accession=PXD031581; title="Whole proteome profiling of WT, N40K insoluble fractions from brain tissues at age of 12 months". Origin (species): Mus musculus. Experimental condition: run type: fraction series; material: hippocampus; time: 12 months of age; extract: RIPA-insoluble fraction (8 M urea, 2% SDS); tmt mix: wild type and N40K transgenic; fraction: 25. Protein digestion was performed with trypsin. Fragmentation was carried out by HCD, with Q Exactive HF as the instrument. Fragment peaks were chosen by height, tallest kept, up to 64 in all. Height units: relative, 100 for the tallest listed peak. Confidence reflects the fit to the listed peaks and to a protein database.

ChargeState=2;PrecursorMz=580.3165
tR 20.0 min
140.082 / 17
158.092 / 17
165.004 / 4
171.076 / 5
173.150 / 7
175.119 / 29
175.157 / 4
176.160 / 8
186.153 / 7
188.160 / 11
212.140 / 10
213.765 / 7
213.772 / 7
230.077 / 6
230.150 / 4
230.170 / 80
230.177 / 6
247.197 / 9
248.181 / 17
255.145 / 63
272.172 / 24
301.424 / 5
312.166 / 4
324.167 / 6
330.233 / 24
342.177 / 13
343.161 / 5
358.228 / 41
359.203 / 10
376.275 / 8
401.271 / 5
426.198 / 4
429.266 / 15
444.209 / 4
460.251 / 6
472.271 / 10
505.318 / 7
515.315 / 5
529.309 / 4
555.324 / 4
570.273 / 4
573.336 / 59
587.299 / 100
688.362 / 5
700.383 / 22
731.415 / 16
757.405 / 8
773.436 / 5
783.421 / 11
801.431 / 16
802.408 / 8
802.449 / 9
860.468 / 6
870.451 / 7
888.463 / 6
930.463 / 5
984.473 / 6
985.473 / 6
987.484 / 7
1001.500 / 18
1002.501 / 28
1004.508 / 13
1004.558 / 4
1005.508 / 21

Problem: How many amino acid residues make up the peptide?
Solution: Residues: 8.

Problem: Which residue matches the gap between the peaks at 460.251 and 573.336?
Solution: Subtraction gives 113.085, which matches the residue mass of leucine or isoleucine (L/I) (113.084).

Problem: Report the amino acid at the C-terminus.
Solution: R (arginine).

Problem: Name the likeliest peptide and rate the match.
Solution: (+229.16)-QNDLTSPR
Estimated confidence: very high

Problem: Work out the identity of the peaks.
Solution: 587.299 is b3 | 230.170 is whole tag | 255.145 is y2-NH3 | 573.336 is y5 | 358.228 is b1 | 175.119 is y1 | 272.172 is y2 | 330.233 is a1 | 700.383 is b4 | 158.092 is y1-NH3 | 801.431 is b5 | 342.177 is y3-NH3 | 783.421 is b5-H2O | 472.271 is b2 | 359.203 is y3 | 802.408 is y7 | 870.451 is b6-H2O | 888.463 is b6 | 860.468 is a6 | 460.251 is y4 | 230.077 is int ND | 343.161 is int NDL | 773.436 is a5 | 688.362 is y6 | 555.324 is y5-H2O | 444.209 is int NDLT | 570.273 is b3-NH3